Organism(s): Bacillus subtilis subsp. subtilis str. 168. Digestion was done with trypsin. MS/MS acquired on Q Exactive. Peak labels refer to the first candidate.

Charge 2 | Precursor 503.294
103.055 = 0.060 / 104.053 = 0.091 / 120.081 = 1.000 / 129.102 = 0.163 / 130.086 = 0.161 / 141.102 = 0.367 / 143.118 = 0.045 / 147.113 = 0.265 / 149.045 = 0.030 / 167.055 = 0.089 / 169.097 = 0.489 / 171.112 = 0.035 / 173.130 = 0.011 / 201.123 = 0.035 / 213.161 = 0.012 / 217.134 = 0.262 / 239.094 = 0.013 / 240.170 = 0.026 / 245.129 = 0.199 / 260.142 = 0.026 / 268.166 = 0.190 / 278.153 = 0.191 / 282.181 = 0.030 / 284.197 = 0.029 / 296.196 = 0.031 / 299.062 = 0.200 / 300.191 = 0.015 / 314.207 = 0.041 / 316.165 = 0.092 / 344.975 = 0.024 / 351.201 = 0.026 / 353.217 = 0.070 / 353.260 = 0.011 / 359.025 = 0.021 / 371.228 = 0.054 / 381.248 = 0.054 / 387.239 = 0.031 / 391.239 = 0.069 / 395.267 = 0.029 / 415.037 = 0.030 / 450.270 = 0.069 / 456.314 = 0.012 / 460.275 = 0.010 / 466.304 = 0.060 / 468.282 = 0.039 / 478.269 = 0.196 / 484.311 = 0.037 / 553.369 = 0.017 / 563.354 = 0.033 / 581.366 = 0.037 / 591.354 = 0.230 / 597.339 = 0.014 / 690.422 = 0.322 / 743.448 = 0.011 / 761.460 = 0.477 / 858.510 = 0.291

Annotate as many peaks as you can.
104.05 → imm. M
120.08 → imm. F
129.10 → y1-H2O
130.09 → y1-NH3
141.10 → internal PA-CO
143.12 → internal AV-CO
147.11 → y1
169.10 → internal PA
171.11 → internal AV
173.13 → internal LS-CO
201.12 → internal LS
213.16 → internal VL
217.13 → a2
245.13 → b2
260.14 → y2-H2O
268.17 → internal PAV
278.15 → y2
282.18 → internal VLS-H2O
284.20 → internal AVL
296.20 → internal LSL-H2O
300.19 → internal VLS
314.21 → internal LSL
316.17 → b3
371.23 → internal AVLS
381.25 → internal PAVL
391.24 → y3
468.28 → internal PAVLS
478.27 → y4
581.37 → internal PAVLSL
591.35 → y5
597.34 → b6-H2O
690.42 → y6
743.45 → y7-H2O
761.46 → y7
858.51 → y8

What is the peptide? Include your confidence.
FPAVLSLMK
ID confidence: 0.99
Competing matches: nothing close

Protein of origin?
(R,R)-butanediol dehydrogenase (bdhA, O34788), residues 297 to 305.

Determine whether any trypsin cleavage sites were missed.
Missed sites: 0.

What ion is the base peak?
Peak m/z 120.081 -> imm. F: the immonium ion of phenylalanine.

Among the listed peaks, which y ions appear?
y1, y2, y3, y4, y5, y6, y7 and y8.